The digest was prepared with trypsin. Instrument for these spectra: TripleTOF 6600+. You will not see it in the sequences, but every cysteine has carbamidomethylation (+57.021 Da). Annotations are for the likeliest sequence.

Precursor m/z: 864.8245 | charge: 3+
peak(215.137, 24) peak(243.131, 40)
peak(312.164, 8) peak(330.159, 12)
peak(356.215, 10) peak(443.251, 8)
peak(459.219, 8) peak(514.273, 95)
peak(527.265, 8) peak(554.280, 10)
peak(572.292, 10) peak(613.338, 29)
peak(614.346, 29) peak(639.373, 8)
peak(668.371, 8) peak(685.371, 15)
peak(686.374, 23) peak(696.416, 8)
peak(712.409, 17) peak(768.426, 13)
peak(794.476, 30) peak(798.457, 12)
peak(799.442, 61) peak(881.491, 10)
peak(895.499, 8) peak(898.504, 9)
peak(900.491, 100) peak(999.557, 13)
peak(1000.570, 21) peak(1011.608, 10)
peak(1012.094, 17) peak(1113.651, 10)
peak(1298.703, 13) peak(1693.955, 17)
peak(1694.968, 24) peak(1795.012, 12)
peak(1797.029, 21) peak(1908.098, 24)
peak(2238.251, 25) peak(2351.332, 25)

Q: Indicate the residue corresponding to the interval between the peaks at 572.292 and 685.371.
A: That is a gap of 113.079, so it matches leucine or isoleucine (L/I) (residue mass 113.084).

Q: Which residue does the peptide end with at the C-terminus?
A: R, arginine.

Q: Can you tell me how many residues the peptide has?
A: Number of residues: 25.

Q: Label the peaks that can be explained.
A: 514.273 (y5+); 613.338 (y6+ +V); 712.409 (y7+ +V); 799.442 (y8+ +S); 900.491 (y9+ +T); 999.557 (y10+ +V); 1298.703 (y13+ +GEL); 1693.955 (y17+); 1795.012 (y18+ +T); 1908.098 (y19+ +L); 243.131 (b2+ +IE); 356.215 (b3+ +L); 443.251 (b4+ +S); 572.292 (b5+ +E); 685.371 (b6+ +L); 798.457 (b7+ +L); 554.280 (b5-H2O+); 881.491 (b8-H2O+); 639.373 (b12-NH3++); 215.137 (a2+); 1694.968 (y17+ iso1)

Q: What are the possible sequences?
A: IELSELLTPGLKGELVTSVVPNGAR
P(correct): 0.99

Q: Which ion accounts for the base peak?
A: The signal at m/z 900.491 is annotated y9+: the last 9 residues (TSVVPNGAR), charge 1+.

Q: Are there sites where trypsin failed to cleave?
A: 1, on the C-terminal side of K12.

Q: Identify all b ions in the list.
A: b2, b3, b4, b5, b6 and b7.